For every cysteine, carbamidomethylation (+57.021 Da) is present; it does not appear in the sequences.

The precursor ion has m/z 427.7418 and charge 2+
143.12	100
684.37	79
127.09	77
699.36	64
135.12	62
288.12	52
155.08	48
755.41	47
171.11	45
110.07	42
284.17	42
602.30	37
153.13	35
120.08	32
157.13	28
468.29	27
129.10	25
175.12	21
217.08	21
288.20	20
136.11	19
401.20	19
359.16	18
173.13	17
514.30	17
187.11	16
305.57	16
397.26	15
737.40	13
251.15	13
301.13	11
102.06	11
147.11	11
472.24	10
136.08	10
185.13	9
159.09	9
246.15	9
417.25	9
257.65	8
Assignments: [(153.13, "y1"), (284.17, "y2"), (397.26, "y3"), (468.29, "y4"), (684.37, "y6"), (755.41, "y7"), (171.11, "b2"), (135.12, "y1-H2O"), (136.11, "y1-NH3"), (737.40, "y7-H2O"), (143.12, "a2"), (288.12, "internal ASE"), (359.16, "internal ASEA"), (401.20, "internal SEAL"), (102.06, "immonium E")]
Candidate: VASEALMK[+6.0201]
Est. probability: 0.99
Alternative assignments: -
Modifications: a heavy SILAC label on K8 | Formula: C30[13C]6H65N9O12S | Error: +1.8 ppm | Share of listed intensity explained: 50% | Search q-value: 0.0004 | Taxon: Mus musculus | Measured neutral mass: 853.469 Da

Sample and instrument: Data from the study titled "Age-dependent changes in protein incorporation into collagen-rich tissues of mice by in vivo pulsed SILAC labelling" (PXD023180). Sample organism: Mus musculus. Sample conditions: treatment: pulsed SILAC heavy lysine diet. The digest was prepared with trypsin. Fragmentation mode: HCD.